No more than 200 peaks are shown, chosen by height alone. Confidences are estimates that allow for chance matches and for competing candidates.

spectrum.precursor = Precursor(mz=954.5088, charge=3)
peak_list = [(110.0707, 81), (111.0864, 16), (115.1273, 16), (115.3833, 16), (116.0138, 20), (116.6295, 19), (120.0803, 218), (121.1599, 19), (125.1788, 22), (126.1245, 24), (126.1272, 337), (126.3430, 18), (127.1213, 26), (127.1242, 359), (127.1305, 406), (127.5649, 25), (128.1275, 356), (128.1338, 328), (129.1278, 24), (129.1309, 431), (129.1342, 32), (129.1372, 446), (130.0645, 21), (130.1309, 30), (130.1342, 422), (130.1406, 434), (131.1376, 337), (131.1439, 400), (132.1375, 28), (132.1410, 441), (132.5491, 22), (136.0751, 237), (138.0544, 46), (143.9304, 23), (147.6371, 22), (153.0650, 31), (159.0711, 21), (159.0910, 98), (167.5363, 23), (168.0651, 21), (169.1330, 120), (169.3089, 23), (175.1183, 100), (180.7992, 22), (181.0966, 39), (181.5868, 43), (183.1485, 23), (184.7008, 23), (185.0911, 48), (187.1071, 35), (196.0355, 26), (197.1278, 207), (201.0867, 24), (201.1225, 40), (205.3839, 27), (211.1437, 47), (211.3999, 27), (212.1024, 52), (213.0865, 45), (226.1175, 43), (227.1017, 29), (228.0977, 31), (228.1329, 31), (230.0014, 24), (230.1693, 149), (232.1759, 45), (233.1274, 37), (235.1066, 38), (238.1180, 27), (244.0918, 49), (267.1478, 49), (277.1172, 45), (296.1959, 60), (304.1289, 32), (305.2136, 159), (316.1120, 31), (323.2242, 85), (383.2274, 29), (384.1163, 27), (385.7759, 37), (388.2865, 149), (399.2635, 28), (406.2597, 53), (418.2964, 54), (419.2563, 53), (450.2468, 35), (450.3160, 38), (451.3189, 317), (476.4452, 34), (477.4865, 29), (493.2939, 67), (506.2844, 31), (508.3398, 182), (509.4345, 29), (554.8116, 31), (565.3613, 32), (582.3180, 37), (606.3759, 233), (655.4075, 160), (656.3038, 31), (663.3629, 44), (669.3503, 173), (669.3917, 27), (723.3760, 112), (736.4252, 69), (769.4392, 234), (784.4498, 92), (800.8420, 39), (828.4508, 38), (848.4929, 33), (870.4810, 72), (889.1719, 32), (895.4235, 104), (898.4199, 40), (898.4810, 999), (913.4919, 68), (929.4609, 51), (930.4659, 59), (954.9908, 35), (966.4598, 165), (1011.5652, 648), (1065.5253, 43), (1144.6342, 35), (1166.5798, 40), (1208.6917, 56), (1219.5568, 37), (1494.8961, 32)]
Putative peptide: [TMTpro]-TSLYEIPVVSSSSFFEEFGK[TMTpro] [0.99]
Formula: C121[13C]14H203N23[15N]4O40; Calculated mass: 2860.5032 Da; Matched intensity: 72%; Source protein: Inhibitor of Bruton tyrosine kinase (Ibtk, Q6ZPR6); Protein's organism: Mus musculus; Order not shown by the fragments: P7-F15
Fragment annotation: 898.4810 b5, 1011.5652 b6, 129.1372 reporter ion, 132.1410 reporter ion, 130.1406 reporter ion, 129.1309 reporter ion, 130.1342 reporter ion, 127.1305 reporter ion, 131.1439 reporter ion, 127.1242 reporter ion, 128.1275 reporter ion, 126.1272 reporter ion, 131.1376 reporter ion, 128.1338 reporter ion, 451.3189 y1, 136.0751 immonium Y, 769.4392 b4, 606.3759 b3, 120.0803 immonium F, 197.1278 int. PV, 508.3398 y2, 655.4075 y3, 305.2136 whole tag, 169.1330 int. PV-CO, 784.4498 y4, 870.4810 a5, 913.4919 y5, 493.2939 b2, 296.1959 int. PVV, 406.2597 b1, 211.1437 int. IP, 277.1172 int. FE, 201.1225 int. SL, 235.1066 int. SF, 187.1071 int. VS, 129.1342 reporter ion, 130.1309 reporter ion, 383.2274 int. PVVS, 132.1375 reporter ion, 127.1213 reporter ion, 129.1278 reporter ion, 126.1245 reporter ion, 183.1485 int. IP-CO

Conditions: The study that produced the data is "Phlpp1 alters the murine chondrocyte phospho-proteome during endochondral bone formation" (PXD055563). Biological source: Mus musculus. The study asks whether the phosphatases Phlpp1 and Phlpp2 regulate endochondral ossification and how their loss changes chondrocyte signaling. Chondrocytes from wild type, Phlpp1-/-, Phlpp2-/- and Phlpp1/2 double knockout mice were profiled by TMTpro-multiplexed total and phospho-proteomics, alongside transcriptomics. Experimental condition: material: chondrocytes; extract: total protein (unenriched); fraction: 11. Proteolysis: trypsin. Mass spectrometer: Orbitrap Fusion Lumos.